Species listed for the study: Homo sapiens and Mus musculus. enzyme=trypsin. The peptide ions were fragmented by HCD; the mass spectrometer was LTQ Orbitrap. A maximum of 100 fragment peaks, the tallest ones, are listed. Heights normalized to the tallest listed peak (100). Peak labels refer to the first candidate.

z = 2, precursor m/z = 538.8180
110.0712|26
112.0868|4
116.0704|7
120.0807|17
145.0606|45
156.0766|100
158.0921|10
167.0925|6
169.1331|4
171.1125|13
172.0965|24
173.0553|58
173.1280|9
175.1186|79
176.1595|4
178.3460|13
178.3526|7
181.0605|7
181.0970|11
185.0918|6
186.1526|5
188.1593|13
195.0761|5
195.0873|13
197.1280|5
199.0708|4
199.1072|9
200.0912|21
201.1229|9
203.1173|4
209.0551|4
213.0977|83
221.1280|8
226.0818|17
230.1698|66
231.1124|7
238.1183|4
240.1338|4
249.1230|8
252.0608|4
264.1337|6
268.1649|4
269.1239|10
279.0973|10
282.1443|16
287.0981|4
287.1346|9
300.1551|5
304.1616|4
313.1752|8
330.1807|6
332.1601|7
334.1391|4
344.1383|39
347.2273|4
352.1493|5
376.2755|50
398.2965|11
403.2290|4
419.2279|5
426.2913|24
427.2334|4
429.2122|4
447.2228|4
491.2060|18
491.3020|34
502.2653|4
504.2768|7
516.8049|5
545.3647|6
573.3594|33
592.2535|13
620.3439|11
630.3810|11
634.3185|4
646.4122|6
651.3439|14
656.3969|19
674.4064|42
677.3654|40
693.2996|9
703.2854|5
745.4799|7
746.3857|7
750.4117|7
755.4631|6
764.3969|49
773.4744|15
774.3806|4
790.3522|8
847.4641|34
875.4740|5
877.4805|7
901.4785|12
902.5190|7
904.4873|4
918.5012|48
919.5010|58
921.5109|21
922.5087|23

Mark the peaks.
175.1186 y1 +R | 304.1616 y2 +E | 403.2290 y3 +V | 504.2768 y4 +T | 651.3439 y5 +F | 750.4117 y6 +V | 426.2913 b2 +(tmt)-PV | 573.3594 b3 +F | 674.4064 b4 +T | 773.4744 b5 +V | 902.5190 b6 +E | 158.0921 y1-NH3 | 287.1346 y2-NH3 | 634.3185 y5-NH3 | 656.3969 b4-H2O | 755.4631 b5-H2O | 398.2965 a2 | 545.3647 a3 | 646.4122 a4 | 745.4799 a5 | 112.0868 Imm-R-NH3 | 120.0807 Imm-F | 230.1698 tag ion

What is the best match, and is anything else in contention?
(tmt)-PVFTVER (99%)